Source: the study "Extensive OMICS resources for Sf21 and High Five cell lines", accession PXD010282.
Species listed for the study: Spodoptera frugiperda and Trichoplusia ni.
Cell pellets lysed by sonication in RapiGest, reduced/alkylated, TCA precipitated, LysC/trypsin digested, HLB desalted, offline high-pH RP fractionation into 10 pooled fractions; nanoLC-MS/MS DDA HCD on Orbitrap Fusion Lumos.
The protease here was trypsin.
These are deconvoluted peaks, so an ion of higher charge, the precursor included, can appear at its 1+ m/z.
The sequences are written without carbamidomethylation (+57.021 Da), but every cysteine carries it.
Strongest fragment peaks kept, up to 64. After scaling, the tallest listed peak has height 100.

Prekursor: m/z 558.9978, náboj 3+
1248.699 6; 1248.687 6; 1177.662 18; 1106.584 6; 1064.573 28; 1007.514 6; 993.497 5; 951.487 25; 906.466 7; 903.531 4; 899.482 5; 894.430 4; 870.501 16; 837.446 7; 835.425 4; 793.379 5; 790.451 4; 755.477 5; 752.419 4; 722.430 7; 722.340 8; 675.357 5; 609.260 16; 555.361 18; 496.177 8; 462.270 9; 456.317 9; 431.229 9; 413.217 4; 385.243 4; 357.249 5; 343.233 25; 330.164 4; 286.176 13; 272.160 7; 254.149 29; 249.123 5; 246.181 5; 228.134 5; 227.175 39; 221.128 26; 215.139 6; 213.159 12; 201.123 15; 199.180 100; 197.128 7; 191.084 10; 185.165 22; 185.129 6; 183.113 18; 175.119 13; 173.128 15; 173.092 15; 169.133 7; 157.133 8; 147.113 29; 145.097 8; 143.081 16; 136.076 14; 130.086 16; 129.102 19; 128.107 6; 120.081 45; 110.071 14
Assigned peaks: y(1) +K at 147.113; y(2) +V at 246.181; y(3) +P at 343.233; y(4) +L at 456.317; y(7) +DHE at 837.446; y(8) +N at 951.487; y(9) +L at 1064.573; y(10) +L at 1177.662; y(11) +A at 1248.699; b(2) +LI at 227.175; y(1)-H2O at 129.102; y(1)-NH3 at 130.086; a(2) at 199.180; int(VTA-H2O) at 254.149; int(VTA) at 272.160; int(TAL) at 286.176; int(IVTA) at 385.243; int(NDHE) at 496.177; Imm-H at 110.071
Proposed peptide: LIVTALLNDHELPVK [99%]
Modifications: none; Error: -0.0 ppm; Intensity explained: 47%; Bonds covered: 10 of 14; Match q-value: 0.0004; Precursor neutral mass: 1673.972 Da; Order not fixed by the main ion series: V3-T4, D9-E11